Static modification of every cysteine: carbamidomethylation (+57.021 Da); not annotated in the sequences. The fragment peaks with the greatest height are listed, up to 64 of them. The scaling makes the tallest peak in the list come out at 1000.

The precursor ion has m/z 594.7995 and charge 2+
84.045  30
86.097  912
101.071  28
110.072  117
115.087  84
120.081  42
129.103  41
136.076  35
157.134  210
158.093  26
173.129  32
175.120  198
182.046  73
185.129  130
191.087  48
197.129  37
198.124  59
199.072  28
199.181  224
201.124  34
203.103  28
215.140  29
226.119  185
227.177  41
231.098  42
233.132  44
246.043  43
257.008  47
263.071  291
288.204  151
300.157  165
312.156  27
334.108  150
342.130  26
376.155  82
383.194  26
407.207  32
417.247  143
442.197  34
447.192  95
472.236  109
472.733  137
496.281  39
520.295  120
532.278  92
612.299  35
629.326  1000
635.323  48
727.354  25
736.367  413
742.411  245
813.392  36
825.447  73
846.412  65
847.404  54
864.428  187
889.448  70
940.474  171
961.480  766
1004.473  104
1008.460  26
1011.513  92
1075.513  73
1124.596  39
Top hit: LADM(ox)LPDELR
Estimated probability: 0.99
Mods: oxidation on M4
Molecular formula: C50H85N13O18S
Theoretical neutral mass: 1187.5856 Da
Cleavages seen: 9 of 9
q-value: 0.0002
Ions assigned: y(5) (629.33), imm(L/I) (86.10), DM(ox) internal (263.07), y(6) (742.41), a(2) (157.13), y(1) (175.12), y(8)-CH4SO (940.47), b(3) (300.16), y(2) (288.20), ADM(ox) internal (334.11), y(3) (417.25), b(2) (185.13), y(8) (1004.47), b(4) (447.19), y(9)-CH4SO (1011.51), y(4) (532.28), DM(ox)L internal (376.16), y(9) (1075.51), y(7)-CH4SO (825.45), y(7) (889.45), b(5)-CH4SO (496.28), y(5)-NH3 (612.30), imm(E-H2O) (84.05), PDE internal (342.13), b(4)-CH4SO (383.19), y(1)-NH3 (158.09)

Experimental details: Origin (species): Streptomyces rimosus subsp. rimosus. Sample conditions: material: cells. Peptides were generated by digestion with trypsin. MS/MS acquired on Q Exactive HF. Multiply charged fragments may be listed at their singly charged m/z, since the data were charge-deconvoluted.